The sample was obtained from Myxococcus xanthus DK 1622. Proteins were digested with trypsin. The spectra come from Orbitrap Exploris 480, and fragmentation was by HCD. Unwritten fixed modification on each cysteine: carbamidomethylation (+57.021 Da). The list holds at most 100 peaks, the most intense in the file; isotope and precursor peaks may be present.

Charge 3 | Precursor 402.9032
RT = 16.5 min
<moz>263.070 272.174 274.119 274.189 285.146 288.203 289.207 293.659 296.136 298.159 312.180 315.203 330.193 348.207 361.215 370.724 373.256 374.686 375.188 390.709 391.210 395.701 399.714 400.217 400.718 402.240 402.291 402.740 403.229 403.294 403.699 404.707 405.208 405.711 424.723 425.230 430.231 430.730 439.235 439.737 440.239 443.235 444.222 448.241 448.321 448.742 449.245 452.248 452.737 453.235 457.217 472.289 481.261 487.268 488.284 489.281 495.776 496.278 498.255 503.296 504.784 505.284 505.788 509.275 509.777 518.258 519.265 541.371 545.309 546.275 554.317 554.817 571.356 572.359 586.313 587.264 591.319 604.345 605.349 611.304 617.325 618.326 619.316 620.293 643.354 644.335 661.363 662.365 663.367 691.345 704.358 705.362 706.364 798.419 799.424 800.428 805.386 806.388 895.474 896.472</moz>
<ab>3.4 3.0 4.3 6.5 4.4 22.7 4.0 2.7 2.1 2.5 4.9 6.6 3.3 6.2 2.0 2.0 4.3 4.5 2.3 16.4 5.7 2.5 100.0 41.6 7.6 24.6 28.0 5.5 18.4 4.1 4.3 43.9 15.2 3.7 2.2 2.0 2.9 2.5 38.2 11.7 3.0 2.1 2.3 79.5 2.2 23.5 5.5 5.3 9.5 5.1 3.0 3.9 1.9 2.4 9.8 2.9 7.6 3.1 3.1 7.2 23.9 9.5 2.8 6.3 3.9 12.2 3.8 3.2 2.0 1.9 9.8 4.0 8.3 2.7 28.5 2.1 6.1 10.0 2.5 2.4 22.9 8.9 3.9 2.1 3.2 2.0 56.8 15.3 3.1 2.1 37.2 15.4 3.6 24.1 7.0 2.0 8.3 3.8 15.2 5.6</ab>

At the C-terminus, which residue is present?
That is arginine (R).

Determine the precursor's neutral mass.
In daltons, 1205.688, from (m/z − 1.00728) × 3.

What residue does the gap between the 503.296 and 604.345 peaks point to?
They sit 101.049 apart, and that matches threonine (T) (residue mass 101.048).

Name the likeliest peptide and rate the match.
* VVLPHGTGATVR, probability 0.99

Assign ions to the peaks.
274.19 [y2 +VR], 503.30 [y5 +GAT], 604.35 [y6 +T], 661.36 [y7 +G], 798.42 [y8 +H], 399.71 [y8++], 895.47 [y9 +P], 448.24 [y9++], 504.78 [y10++ +L], 554.32 [y11++ +V], 643.35 [y7-H2O], 644.34 [y7-NH3], 390.71 [y8-H2O++], 439.24 [y9-H2O++], 495.78 [y10-H2O++], 545.31 [y11-H2O++], 296.14 [int. HGT], 391.21 [y8-H2O++ isotope], 400.22 [y8++ isotope], 400.72 [y8++ 2nd isotope], 439.74 [y9-H2O++ isotope], 440.24 [y9-H2O++ 2nd isotope], 448.74 [y9++ isotope], 449.25 [y9++ 2nd isotope], 496.28 [y10-H2O++ isotope], 505.28 [y10++ isotope], 505.79 [y10++ 2nd isotope], 554.82 [y11++ isotope], 605.35 [y6 isotope], 662.37 [y7 isotope], 663.37 [y7 2nd isotope], 799.42 [y8 isotope], 800.43 [y8 2nd isotope], 896.47 [y9 isotope]

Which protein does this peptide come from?
Large ribosomal subunit protein uL1 (rplA, Q1D7U6), residues 66 to 77.

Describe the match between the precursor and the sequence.
The m/z should be 402.9033 in theory, so the error is -0.2 ppm.

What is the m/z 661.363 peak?
You are looking at y7 at m/z 661.363, which corresponds to the last 7 residues (GTGATVR), charge 1+.

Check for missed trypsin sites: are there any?
No.